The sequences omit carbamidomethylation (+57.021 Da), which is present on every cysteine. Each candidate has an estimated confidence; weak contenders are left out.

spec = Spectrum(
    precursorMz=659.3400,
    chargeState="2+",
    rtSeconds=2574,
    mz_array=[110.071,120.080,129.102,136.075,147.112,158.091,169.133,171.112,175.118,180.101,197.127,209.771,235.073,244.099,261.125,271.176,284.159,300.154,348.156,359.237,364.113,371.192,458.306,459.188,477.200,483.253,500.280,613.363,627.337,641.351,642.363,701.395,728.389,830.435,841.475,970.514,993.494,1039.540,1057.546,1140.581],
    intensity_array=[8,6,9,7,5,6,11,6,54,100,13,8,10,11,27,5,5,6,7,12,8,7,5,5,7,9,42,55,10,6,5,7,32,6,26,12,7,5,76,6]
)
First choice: IM(+15.99)SEIDIPLDR
Posterior probability: 50%
Alternatives: IM(+15.99)SEIDLPLDR (50%)
Mass alone cannot separate the I and L versions.
Precursor neutral mass: 1316.665 Da
Labelled peaks (best match):
m/z 158.091: y1-NH3
m/z 175.118: y1
m/z 197.127: b2-CH4SO
m/z 235.073: internal M(+15.99)S
m/z 261.125: b2
m/z 284.159: b3-CH4SO
m/z 348.156: b3
m/z 364.113: internal M(+15.99)SE
m/z 459.188: b4-H2O
m/z 477.200: b4
m/z 483.253: y4-NH3
m/z 500.280: y4
m/z 613.363: y5
m/z 627.337: precursor-CH4SO++
m/z 728.389: y6
m/z 841.475: y7
m/z 970.514: y8
m/z 1039.540: y9-H2O
m/z 1057.546: y9
m/z 1140.581: y10-CH4SO

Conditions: The proteins underwent trypsin digestion. The measurements were made on Q Exactive HF-X.